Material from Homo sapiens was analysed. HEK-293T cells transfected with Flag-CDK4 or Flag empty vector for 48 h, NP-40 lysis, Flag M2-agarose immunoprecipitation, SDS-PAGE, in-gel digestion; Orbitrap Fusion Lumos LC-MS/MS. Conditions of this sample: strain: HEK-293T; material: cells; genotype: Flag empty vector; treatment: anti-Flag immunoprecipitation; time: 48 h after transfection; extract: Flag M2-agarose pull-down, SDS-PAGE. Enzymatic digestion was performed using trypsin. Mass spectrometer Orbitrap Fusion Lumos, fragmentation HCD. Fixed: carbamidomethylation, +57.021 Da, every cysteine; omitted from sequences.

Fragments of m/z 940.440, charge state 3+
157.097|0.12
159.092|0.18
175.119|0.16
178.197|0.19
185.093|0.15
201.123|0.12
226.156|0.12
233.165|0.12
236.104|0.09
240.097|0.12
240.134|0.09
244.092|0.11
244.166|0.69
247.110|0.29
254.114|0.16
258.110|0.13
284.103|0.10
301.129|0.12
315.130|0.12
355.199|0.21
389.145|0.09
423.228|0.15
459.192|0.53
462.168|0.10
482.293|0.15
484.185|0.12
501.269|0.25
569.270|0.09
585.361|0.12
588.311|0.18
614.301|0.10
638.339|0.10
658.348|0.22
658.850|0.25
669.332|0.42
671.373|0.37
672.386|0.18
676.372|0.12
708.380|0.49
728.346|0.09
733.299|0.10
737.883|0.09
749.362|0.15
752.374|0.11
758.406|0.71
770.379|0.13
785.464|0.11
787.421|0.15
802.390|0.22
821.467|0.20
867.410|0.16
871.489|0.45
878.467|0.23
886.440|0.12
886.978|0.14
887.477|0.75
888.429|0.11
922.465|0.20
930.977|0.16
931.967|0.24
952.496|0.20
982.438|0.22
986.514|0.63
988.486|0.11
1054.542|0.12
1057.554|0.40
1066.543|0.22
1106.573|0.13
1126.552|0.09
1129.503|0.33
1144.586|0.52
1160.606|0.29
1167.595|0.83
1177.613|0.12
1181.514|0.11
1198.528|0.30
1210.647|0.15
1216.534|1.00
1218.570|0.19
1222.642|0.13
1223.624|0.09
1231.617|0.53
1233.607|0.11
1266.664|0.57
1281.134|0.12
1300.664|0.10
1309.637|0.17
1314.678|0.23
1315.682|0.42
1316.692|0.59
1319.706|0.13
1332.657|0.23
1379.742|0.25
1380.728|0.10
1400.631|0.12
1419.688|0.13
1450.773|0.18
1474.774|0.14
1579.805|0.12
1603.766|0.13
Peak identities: [(244.166, "y2"), (501.269, "y5"), (671.373, "y7"), (758.406, "y8"), (871.489, "y9"), (986.514, "y10"), (1057.554, "y11"), (1144.586, "y12"), (1231.617, "y13"), (1332.657, "y14"), (1419.688, "y15"), (1603.766, "y17"), (802.390, "y17++"), (638.339, "b5"), (752.374, "b6"), (867.410, "b7"), (982.438, "b8"), (1129.503, "b9"), (1216.534, "b10"), (1400.631, "b12"), (226.156, "y2-H2O"), (355.199, "y3-H2O"), (1126.552, "y12-H2O"), (1314.678, "y14-H2O"), (1198.528, "b10-H2O"), (240.097, "int GAE-H2O"), (258.110, "int GAE")]
What it could be:
#1 KNFTFNDDFSPSSTSSADLSGLGAEPK | 0.99
PTMs: none
Calculated monoisotopic mass: 2818.2933 Da
Explained intensity: 38%
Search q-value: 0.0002
Protein: Neurabin-1 (PPP1R9A, Q9ULJ8)
Location: 919-945
Organism: Homo sapiens
Precursor neutral mass: 2818.298 Da
Stretches of unproven order: K1-F5, P11-S12, G21-L22, G23-E25, P26-K27